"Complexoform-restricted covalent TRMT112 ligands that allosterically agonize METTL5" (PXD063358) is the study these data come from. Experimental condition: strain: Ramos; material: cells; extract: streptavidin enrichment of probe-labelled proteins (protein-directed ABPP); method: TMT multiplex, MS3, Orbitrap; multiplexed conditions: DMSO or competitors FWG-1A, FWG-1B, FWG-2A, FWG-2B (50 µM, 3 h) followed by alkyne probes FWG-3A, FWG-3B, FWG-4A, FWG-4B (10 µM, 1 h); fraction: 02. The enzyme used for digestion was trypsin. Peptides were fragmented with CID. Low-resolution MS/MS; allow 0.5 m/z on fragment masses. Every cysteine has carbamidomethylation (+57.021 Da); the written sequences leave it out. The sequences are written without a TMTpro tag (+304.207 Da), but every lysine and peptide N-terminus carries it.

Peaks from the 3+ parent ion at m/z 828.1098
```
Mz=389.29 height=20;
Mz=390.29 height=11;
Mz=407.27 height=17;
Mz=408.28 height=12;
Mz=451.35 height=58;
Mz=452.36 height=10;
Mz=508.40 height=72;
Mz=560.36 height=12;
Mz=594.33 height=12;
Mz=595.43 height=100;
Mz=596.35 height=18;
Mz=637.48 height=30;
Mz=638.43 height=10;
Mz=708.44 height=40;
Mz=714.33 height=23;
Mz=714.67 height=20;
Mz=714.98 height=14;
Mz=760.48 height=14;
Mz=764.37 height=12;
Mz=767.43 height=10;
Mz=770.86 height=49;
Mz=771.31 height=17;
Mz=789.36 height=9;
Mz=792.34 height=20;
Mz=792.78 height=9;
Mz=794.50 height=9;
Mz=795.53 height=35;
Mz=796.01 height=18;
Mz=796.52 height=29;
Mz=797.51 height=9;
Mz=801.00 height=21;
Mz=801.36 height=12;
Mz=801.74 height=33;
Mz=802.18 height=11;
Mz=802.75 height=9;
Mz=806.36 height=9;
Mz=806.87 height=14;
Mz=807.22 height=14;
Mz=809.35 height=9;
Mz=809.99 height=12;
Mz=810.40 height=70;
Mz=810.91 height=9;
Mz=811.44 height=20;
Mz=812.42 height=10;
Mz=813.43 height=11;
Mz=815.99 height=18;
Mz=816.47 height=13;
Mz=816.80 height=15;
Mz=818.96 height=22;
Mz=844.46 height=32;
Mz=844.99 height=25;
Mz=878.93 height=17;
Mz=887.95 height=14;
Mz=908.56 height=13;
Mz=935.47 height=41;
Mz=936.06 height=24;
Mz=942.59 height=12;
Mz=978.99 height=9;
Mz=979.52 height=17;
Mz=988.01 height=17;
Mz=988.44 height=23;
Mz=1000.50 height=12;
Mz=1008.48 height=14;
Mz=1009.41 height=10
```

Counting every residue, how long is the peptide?
The peptide has 19 residues.

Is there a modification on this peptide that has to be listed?
Yes, specifically oxidation on M7 and oxidation on M10.

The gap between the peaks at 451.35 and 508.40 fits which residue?
Subtraction gives 57.05, which matches the residue mass of glycine (G) (57.02).

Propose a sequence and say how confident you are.
SPASLTM(ox)SGM(ox)AGLFSISGK
How sure: almost certain

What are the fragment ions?
m/z 451.35: y1
m/z 452.36: y1+i
m/z 508.40: y2
m/z 560.36: b3
m/z 595.43: y3
m/z 596.35: y3+i
m/z 708.44: y4
m/z 714.67: b12(2+)
m/z 760.48: b5
m/z 770.86: b13(2+)
m/z 795.53: y5
m/z 844.46: b14(2+)
m/z 887.95: b15(2+)
m/z 935.47: b16-H2O(2+)
m/z 942.59: y6
m/z 988.01: b17(2+)
m/z 1008.48: b7
m/z 1009.41: b7+i

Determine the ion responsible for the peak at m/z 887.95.
The identity of the m/z 887.95 peak is b15(2+): the first 15 residues (SPASLTMSGMAGLFS), charge 2+.